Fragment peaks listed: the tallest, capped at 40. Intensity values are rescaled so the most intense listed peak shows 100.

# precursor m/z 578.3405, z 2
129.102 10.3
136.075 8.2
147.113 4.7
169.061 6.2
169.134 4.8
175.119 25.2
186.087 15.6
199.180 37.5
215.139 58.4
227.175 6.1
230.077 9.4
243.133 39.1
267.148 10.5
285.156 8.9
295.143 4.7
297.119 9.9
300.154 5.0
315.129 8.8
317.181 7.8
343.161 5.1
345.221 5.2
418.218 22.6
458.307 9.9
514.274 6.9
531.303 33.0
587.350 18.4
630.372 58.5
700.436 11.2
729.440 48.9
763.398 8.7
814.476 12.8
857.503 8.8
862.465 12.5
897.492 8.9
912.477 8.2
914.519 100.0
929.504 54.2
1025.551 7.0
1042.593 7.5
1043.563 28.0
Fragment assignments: y_1 +R at 175.119, y_3 +VA at 345.221, y_4 +I at 458.307, y_5 +E at 587.350, y_6 +I at 700.436, y_7 +N at 814.476, y_8 +N(deam) at 929.504, y_9 +L at 1042.593, b_2 +LL at 227.175, y_8-NH3 at 912.477, a_2 at 199.180, int LN(deam)N at 343.161
Putative peptide: LLN(deam)NIEIVAR
Est. probability: 98%
Other possibilities: none close
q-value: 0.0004 | Protein's organism: Cupriavidus metallidurans | Measured neutral mass: 1154.666 Da | Order taken from the database: V8-A9

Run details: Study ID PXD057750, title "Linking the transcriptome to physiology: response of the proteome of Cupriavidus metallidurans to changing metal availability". The sample originates from Cupriavidus metallidurans CH34. Recorded for this sample: medium: Tris-buffered mineral salt medium with sodium gluconate. Proteins were subjected to digestion with trypsin. Measured on Orbitrap Exploris 480 (HCD).